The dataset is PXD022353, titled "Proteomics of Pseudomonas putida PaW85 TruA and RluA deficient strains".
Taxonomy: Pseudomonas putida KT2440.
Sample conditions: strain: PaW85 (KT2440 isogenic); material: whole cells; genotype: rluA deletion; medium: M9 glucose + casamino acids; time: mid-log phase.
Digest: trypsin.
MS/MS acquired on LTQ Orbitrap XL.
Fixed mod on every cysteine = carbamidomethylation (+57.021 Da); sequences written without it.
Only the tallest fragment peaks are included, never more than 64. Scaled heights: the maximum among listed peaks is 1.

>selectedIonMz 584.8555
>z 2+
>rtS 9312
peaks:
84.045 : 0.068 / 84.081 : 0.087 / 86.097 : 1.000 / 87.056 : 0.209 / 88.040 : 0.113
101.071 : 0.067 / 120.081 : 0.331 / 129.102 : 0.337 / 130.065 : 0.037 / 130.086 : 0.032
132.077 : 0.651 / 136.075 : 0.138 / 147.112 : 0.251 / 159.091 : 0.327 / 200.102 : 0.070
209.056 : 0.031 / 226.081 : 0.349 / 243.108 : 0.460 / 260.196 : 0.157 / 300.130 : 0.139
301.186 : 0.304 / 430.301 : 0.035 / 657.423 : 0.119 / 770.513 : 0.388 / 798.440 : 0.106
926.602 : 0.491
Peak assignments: y1 at 147.112 | y2 at 260.196 | y4 at 430.301 | y6 at 657.423 | y7 at 770.513 | y9 at 926.602 | b2 at 243.108 | b3 at 300.130 | y1-18 at 129.102 | y1-17 at 130.086 | b2-17 at 226.081 | a1 at 87.056 | imm. Q-17 at 84.045 | imm. K-17 at 84.081 | imm. L/I at 86.097 | imm. Q at 101.071
Leading candidate: NQGVLNIAVLK (0.70); else NQGVLNIAVIK (0.25)
Observed mass: 1167.696 Da